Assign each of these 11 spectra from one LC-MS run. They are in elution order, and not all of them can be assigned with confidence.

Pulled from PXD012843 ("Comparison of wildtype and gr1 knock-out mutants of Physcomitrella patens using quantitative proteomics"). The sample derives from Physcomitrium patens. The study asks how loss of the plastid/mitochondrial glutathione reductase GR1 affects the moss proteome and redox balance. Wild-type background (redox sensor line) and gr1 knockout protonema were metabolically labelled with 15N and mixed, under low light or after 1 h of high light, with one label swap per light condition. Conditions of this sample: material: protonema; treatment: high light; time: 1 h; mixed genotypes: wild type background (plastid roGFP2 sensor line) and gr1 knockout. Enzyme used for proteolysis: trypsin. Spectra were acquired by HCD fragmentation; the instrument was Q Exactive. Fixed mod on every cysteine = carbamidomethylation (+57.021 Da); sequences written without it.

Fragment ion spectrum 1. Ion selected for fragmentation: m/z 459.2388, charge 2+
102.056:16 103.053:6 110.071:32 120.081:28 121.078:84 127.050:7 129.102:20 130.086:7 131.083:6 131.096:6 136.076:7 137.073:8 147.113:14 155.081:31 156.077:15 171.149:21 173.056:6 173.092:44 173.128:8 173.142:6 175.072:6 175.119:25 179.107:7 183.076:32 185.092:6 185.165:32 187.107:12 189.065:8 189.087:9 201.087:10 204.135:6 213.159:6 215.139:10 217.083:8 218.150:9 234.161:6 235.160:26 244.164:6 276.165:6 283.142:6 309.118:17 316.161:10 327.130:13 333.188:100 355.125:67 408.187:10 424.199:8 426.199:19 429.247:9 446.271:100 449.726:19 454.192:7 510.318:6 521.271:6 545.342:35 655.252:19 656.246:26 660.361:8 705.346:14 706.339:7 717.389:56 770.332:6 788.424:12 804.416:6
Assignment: EAGDVIGTR (prob. 99%)
Peak annotations: 333.188 y3, 446.271 y4, 355.125 b4-H2O, 717.389 y7, 173.092 a2, 545.342 y5, 185.165 internal-VI-CO, 183.076 b2-H2O, 175.119 y1, 102.056 a1, 788.424 y8, 201.087 b2, 316.161 y3-NH3, 429.247 y4-NH3, 660.361 y6, 454.192 b5-H2O, 173.056 internal-GD, 276.165 y2, 213.159 internal-VI

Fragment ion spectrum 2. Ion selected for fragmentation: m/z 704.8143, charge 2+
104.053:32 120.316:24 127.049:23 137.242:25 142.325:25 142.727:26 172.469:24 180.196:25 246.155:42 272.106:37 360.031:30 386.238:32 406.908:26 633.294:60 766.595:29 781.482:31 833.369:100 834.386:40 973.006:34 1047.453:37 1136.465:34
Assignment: MGTADVEAGSQDAR via the M+1 peak (prob. 90%)
Peak annotations: 833.369 y8, 633.294 y6, 246.155 y2, 272.106 b3-H2O, 1047.453 b11, 104.053 M immonium

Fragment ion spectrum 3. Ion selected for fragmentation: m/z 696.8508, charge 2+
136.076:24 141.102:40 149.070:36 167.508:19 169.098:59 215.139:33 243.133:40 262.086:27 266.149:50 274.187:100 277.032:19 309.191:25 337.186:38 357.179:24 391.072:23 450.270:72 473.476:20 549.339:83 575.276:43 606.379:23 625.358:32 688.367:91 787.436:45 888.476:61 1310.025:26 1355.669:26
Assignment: IENM[Oxidation]TVLGEDVR via the M+1 peak (prob. 99%)
Peak annotations: 274.187 y2, 688.367 y6, 888.476 y8, 787.436 y7, 575.276 y5, 243.133 b2, 215.139 a2, 262.086 internal-NM[Oxidation], 357.179 b3

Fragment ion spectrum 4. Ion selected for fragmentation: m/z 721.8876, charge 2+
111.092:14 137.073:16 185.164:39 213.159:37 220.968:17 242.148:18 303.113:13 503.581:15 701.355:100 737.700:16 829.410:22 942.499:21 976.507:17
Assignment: LVASELQPSGGVER via the M+1 peak (prob. 90%)
Peak annotations: 701.355 y7, 185.164 a2, 213.159 b2, 829.410 y8, 942.499 y9, 242.148 internal-LQ

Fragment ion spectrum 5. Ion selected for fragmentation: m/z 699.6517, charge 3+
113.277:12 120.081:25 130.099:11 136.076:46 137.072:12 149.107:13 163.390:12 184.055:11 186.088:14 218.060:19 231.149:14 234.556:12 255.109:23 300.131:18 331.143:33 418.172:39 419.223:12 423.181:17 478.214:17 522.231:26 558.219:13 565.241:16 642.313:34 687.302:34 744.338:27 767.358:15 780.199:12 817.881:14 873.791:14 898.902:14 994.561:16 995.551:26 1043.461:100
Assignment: AGGNYFICGIPTHCESGQK via the M+1 peak (prob. 90%)
Peak annotations: 1043.461 y9, 136.076 Y immonium, 687.302 y12^2, 331.143 internal-ICG, 522.231 y9^2, 120.081 F immonium, 218.060 internal-CG, 300.131 b4, 423.181 y7^2, 478.214 internal-FICG, 898.902 y15^2, 186.088 b3, 419.223 y4

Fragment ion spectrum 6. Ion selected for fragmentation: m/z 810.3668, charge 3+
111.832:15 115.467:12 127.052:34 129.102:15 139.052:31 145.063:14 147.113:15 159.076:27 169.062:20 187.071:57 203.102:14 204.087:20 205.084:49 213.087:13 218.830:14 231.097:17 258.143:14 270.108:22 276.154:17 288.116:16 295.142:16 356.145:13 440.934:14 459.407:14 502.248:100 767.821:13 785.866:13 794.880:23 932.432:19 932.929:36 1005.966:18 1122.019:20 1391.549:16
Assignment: GETEFFEAEKENEGNTLPEEK via the M+2 peak (prob. 80%); GETEFFEAEKEN[Deamidated]EGNTLPEEK via the M+1 peak (prob. 5%)
The 1 Da shift has two readings: isotope or deamidation.
Peak annotations for the leading candidate: 502.248 y4, 187.071 b2, 932.929 y16^2 isotope, 159.076 a2, 270.108 b3-H2O, 169.062 b2-H2O, 932.432 y16^2, 1005.966 y17^2, 231.097 internal-ET, 276.154 y2, 288.116 b3, 295.142 internal-FF, 147.113 y1, 129.102 y1-H2O, 203.102 y3^2, 258.143 y2-H2O, 213.087 internal-ET-H2O, 785.866 y14-NH3^2, 356.145 internal-PEE

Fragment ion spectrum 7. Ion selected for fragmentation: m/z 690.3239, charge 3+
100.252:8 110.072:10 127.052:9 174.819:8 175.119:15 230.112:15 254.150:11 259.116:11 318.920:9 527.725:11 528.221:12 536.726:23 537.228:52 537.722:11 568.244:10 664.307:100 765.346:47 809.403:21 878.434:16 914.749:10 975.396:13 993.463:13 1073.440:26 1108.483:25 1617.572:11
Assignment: PMANIYGTLDDLTPGGYDR (prob. 90%)
Peak annotations: 664.307 y6, 765.346 y7, 1108.483 y10, 878.434 y8, 175.119 y1, 993.463 y9

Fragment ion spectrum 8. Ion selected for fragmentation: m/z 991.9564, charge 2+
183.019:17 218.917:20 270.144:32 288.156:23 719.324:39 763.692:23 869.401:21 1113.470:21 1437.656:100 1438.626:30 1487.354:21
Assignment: SSLAGEPLNEDFASDQSSK via the M+1 peak (prob. 60%)
Peak annotations: 1437.656 y13, 719.324 y13^2, 270.144 b3-H2O, 288.156 b3, 1113.470 y10, 869.401 y8

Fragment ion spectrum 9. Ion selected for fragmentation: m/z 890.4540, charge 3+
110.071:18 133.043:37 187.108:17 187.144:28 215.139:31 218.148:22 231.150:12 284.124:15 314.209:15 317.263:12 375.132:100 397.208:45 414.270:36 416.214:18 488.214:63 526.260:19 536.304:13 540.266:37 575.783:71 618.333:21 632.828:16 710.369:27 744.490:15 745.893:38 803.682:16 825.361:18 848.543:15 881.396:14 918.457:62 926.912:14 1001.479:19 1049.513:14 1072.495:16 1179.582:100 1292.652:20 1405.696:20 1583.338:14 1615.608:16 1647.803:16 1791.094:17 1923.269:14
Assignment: TLVAYHEAGHALVGALM[Oxidation]PEYDPVAK via the M+1 peak (prob. 90%)
Peak annotations: 575.783 b11^2, 918.457 y8, 745.893 b15^2, 540.266 b10^2, 414.270 y4, 215.139 b2, 187.144 a2, 710.369 b14^2, 218.148 y2, 1405.696 y13, 110.071 H immonium, 314.209 b3

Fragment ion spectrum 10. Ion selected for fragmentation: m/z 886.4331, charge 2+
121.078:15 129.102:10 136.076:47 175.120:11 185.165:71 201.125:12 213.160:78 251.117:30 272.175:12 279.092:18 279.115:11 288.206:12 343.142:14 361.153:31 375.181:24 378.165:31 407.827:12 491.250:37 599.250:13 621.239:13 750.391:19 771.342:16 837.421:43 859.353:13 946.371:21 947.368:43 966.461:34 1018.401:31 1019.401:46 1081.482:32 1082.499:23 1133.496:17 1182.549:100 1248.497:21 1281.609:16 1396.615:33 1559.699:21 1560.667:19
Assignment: LVYDVTDESSFNNIR (prob. 99%)
Peak annotations: 1182.549 y10, 213.160 b2, 185.165 a2, 136.076 Y immonium, 837.421 y7, 491.250 b4, 966.461 y8, 1396.615 y12, 1081.482 y9, 378.165 internal-VYD, 1559.699 y13, 750.391 y6, 771.342 y13-H2O^2, 1281.609 y11, 201.125 internal-VT, 288.206 y2, 175.120 y1

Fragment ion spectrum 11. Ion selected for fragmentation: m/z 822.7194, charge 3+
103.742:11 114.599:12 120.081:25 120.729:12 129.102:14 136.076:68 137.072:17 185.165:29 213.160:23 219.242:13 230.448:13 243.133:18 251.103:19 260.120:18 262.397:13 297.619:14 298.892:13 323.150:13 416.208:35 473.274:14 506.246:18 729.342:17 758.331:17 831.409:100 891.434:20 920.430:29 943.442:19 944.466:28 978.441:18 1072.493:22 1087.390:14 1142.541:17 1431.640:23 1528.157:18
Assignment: YSLFDPCKEM[Oxidation]AYIPLDEETK via the M+1 peak (prob. 60%)
Peak annotations: 831.409 y7, 136.076 Y immonium, 416.208 y7^2, 920.430 y15^2, 120.081 F immonium, 251.103 b2, 506.246 y4, 129.102 y1-H2O